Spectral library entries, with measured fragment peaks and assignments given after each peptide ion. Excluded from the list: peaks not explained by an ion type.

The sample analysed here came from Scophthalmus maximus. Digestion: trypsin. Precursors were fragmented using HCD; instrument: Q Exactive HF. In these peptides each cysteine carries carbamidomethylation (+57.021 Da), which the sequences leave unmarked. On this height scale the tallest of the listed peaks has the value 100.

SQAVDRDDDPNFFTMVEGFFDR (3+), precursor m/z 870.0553
(120.08,100%) imm. F
(175.12,27%) y1
(201.12,18%) internal VE-CO
(212.10,20%) internal PN
(216.10,28%) b2
(229.12,11%) internal VE
(287.14,13%) b3
(550.24,11%) b10++
(607.26,31%) b11++
(641.30,48%) y5
(680.79,32%) b12++
(754.34,16%) b13++
(770.35,70%) y6
(795.85,11%) b14-H2O++
(804.84,12%) b14++
(1000.47,43%) y8
(1002.42,61%) b9
(1101.50,61%) y9
(1213.52,26%) b11
(1248.58,31%) y10
(1360.59,12%) b12
(1361.59,14%) b12 isotope
(1507.63,13%) b13
Confidence: very high

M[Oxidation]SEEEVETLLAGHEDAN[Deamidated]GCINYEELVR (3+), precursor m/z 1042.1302
(171.08,10%) b2-CH4SO
(175.12,21%) y1
(207.08,23%) a2
(235.07,67%) b2
(346.11,11%) b3-H2O
(364.12,33%) b3
(475.15,11%) b4-H2O
(493.16,24%) b4
(622.20,26%) b5
(721.27,10%) b6
(808.42,9%) y6
(910.41,11%) y15++
(922.46,22%) y7
(938.91,29%) y16++
(974.43,33%) y17++
(1030.97,24%) y18++
(1035.55,10%) y8
(1087.52,20%) y19++
(1138.04,32%) y20++
(1193.56,13%) y21-H2O++
(1194.05,17%) y21-NH3++
(1202.56,56%) y21++
(1252.10,43%) y22++
(1252.60,100%) y10
(1308.10,13%) y23-NH3++
(1316.62,34%) y23++
(1367.63,29%) y11
(1372.64,16%) y24-NH3++
(1381.15,29%) y24++
(1381.64,53%) y24++ isotope
(1437.15,9%) y25-NH3++
(1438.64,18%) y12
(1445.66,20%) y25++
(1489.17,9%) y26++
(1489.67,22%) y26++ isotope
(1553.70,12%) y13
(1682.72,11%) y14
Confidence: very high

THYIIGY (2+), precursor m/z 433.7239
(110.07,5%) imm. H
(136.08,71%) imm. Y
(171.11,3%) internal IG
(182.08,97%) y1
(221.09,2%) y2-H2O
(239.10,77%) y2
(249.16,3%) internal YI-CO
(277.15,3%) internal YI
(301.13,4%) internal HY
(384.17,2%) b3-H2O
(402.18,100%) b3
(414.21,3%) internal HYI
(487.27,13%) a4
(515.26,56%) b4
(600.35,5%) a5
(610.33,3%) b5-H2O
(628.35,10%) b5
(657.37,2%) a6
(667.35,3%) b6-H2O
(685.37,9%) b6
Confidence: high

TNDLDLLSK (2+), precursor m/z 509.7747
(129.10,73%) y1-H2O
(130.09,29%) y1-NH3
(147.11,74%) y1
(216.10,47%) b2
(234.15,40%) y2
(575.35,65%) y5
(688.43,30%) y6
(803.46,100%) y7
(917.49,25%) y8
Confidence: very high